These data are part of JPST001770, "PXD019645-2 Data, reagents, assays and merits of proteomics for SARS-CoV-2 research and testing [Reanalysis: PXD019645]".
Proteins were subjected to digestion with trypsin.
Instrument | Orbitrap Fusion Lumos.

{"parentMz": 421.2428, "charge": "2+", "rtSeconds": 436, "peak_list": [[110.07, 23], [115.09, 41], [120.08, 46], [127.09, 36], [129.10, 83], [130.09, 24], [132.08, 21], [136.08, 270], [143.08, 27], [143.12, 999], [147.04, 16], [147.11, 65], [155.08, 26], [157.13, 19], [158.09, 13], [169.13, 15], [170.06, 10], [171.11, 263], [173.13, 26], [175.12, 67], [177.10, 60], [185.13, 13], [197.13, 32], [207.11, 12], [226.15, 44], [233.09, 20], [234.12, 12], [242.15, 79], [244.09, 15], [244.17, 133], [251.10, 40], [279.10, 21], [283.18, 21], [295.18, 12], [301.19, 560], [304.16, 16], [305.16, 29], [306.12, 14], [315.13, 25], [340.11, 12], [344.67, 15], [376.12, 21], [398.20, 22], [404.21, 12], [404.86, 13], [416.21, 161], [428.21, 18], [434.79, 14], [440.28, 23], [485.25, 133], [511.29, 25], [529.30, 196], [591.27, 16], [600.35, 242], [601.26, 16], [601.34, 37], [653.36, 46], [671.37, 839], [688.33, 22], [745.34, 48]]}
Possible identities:
  GLAALDGPK (secure, 99%)
Mods: none
Formula: C37H64N10O12
Share of listed intensity explained: 72%
Backbone bonds with an ion: 7 of 8
Order taken from the database: G1-L2
Ion assignments:
  147.11 y1
  244.17 y2
  301.19 y3
  416.21 y4
  529.30 y5
  671.37 y7
  171.11 b2
  242.15 b3
  129.10 y1-18
  130.09 y1-17
  226.15 y2-18
  283.18 y3-18
  398.20 y4-18
  511.29 y5-18
  653.36 y7-18
  143.12 a2
  115.09 int(AA-28)
  127.09 int(GP-28)
  143.08 int(AA)
  155.08 int(GP)
  157.13 int(LA-28)
  185.13 int(LA)